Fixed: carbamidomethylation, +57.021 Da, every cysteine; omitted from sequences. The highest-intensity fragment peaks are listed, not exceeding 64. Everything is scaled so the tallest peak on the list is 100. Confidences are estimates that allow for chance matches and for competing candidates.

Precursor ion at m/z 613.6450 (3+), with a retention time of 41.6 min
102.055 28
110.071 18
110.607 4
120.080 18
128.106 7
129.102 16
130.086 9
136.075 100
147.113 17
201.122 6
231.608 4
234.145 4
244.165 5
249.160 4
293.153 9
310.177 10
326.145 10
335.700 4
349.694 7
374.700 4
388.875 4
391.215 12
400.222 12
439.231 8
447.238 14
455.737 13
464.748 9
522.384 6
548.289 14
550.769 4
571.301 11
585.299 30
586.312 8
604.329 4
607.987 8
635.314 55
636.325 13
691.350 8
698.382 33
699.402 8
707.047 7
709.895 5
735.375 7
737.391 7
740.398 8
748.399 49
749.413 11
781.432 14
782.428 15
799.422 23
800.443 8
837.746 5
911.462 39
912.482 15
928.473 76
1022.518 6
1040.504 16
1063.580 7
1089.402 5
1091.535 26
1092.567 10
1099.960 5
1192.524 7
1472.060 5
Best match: (ac)-LSRADLTEYLSTHYK
Probability: 99%
Formula: C82H127N21O27
Calculated mass: 1837.9210 Da
Precursor error: -4.3 ppm
Intensity explained: 69%
Cleavages seen: 9 of 14
Taxon: Homo sapiens
Neutral mass: 1837.913 Da
Peak assignments:
mz,ion
102.055,imm E
110.071,imm H
128.106,a1
129.102,y1-H2O
130.086,y1-NH3
136.075,imm Y
147.113,y1
201.122,int. LS
293.153,b5 2+
310.177,y2
326.145,int. STH
349.694,b6 2+
374.700,y6 2+
391.215,b7-H2O 2+
400.222,b7 2+
439.231,int. LSTH
447.238,y3
455.737,b8-H2O 2+
585.299,b5
635.314,y5
698.382,b6
748.399,y6
799.422,b7
911.462,y7
928.473,b8
1040.504,y8
1091.535,b9

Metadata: The sample was prepared from Homo sapiens. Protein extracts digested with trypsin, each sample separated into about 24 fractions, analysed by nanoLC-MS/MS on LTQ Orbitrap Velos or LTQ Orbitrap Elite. Protein cleavage by trypsin. Fragmentation: HCD.